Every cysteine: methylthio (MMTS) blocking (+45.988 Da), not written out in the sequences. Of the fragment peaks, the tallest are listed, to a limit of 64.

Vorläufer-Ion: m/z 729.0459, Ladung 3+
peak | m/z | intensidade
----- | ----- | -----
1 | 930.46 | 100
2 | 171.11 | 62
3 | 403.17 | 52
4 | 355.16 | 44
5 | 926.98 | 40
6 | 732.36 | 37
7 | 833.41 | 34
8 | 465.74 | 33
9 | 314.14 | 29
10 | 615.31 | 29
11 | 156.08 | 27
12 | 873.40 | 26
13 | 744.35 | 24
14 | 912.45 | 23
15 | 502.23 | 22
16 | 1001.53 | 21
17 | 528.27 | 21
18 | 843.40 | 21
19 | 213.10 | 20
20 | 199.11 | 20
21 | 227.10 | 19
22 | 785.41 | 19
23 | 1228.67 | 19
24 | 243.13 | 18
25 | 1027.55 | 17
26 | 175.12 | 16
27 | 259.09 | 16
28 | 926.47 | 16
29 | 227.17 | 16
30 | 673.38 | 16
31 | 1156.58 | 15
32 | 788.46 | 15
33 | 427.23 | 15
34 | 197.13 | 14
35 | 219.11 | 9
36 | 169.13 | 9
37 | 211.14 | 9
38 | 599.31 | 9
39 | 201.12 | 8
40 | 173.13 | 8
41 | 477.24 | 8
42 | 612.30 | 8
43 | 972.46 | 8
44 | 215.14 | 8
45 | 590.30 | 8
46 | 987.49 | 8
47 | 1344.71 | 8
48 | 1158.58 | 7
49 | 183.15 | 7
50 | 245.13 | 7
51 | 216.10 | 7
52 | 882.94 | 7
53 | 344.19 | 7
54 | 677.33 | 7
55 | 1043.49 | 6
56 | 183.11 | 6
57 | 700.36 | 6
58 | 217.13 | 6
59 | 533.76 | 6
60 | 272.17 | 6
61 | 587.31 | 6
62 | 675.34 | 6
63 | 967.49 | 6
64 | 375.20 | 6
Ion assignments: 156.08: y1, 169.13: int(VP-CO), 171.11: b2, 183.15: int(LP-CO), 197.13: int(VP), 199.11: int(PT), 211.14: int(LP), 213.10: y2, 215.14: int(TI), 227.10: int(PE), 243.13: int(LE), 259.09: int(EE), 314.14: y3, 355.16: int(PEQ), 427.23: y4, 465.74: y9++, 502.23: int(PEQF), 528.27: y5, 615.31: int(PEQFL), 675.34: y6, 732.36: y7, 744.35: int(PEQFLE), 785.41: b7, 833.41: y8, 912.45: y9-H2O, 930.46: y9, 1027.55: b9, 1156.58: b10, 1158.58: y11
Best hit: AVLPEQFLEEVPTGFTITGH, probability 0.99
Modified residues: none
Elemental formula: C101H153N23O31
Calculated monoisotopic mass: 2184.1103 Da
Precursor mass error: +2.6 ppm
Matched intensity: 62%
Protein match: tRNA (guanine(37)-N(1))-methyltransferase (TRM5, P38793)
Location: 164-183
Organism: Saccharomyces cerevisiae
Measured neutral mass: 2184.116 Da
Specificity: one end was not made by the enzyme
Residues whose order the peaks leave open: A1-V2, L3-F7, L8-E9

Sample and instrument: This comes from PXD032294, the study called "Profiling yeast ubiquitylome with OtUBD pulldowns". Derived from Saccharomyces cerevisiae. Recorded for this sample: material: whole cell lysate, affinity pulldown eluate; medium: YPD; time: mid-exponential phase. Digestion was done with trypsin. Run on Q Exactive.